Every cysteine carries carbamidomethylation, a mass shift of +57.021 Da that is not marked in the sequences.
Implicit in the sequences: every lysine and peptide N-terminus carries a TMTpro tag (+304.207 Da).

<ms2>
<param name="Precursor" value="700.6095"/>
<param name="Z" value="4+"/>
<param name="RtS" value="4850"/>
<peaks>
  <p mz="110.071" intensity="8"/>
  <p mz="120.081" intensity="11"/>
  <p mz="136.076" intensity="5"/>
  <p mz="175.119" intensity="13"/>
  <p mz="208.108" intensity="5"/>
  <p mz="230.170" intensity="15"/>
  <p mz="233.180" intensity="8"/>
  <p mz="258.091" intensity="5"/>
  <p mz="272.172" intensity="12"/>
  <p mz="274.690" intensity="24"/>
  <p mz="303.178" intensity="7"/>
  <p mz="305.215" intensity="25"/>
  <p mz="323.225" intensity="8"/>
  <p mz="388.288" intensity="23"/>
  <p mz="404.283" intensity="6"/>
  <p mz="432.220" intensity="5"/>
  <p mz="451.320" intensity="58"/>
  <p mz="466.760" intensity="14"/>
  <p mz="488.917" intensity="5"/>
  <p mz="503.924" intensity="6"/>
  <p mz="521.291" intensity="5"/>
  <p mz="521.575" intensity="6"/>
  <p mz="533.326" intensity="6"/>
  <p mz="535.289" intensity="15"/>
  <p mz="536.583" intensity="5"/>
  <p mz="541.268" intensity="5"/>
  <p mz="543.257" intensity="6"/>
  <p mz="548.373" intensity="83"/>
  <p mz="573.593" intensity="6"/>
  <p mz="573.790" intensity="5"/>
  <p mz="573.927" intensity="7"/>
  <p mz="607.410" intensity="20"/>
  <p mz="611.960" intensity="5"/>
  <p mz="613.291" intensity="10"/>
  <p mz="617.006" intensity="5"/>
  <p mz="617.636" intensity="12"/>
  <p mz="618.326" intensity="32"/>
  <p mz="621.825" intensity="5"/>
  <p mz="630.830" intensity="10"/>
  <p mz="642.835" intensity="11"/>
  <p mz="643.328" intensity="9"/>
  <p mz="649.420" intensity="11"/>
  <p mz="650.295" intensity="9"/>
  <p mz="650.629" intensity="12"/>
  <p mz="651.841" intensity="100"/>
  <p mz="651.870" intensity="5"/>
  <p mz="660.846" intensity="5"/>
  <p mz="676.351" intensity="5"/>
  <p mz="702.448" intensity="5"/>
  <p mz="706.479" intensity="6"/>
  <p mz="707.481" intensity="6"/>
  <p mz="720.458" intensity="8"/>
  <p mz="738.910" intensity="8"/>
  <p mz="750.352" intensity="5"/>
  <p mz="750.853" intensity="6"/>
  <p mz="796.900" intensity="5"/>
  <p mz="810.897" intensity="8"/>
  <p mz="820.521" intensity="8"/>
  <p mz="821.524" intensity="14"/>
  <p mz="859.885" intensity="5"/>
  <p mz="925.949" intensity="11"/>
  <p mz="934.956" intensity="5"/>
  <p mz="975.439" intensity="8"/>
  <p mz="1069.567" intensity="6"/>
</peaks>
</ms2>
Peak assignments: y1 +K 451.320; y2 +P 548.373; y2²⁺ 274.690; y3 +T 649.420; y4 +A 720.458; b1 +V 404.283; b2 +E 533.326; b6²⁺ 466.760; b7 +H 1069.567; b7²⁺ 535.289; b12²⁺ 859.885; b12³⁺ 573.593; y4-H2O 702.448; y13-NH3²⁺ 925.949; b9-H3PO4²⁺ 618.326; b12-H3PO4²⁺ 810.897; b14-H3PO4²⁺ 934.956; b14-NH3²⁺ 975.439; internal PC 258.091; imm(H) 110.071; imm(F) 120.081; intact tag 305.215; b12³⁺+i 573.927
Candidate sequences: {"VEEGGRHPS[Phospho]PCQFTIATPK": "99%"}
PTMs: phosphorylation on S9
Chemical formula: C107[13C]14H194N29[15N]4O38PS
Backbone bonds with an ion: 9 of 18
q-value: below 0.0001
Protein match: Histone-lysine N-methyltransferase 2D (KMT2D, O14686)
Order not shown by the fragments: E3-R6, P8-Q12, F13-I15

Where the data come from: The sample derives from Homo sapiens. The sample: material: cortical organoids. The protease here was trypsin. Mass spectrometer: Orbitrap Fusion Lumos. Fragmentation method: HCD.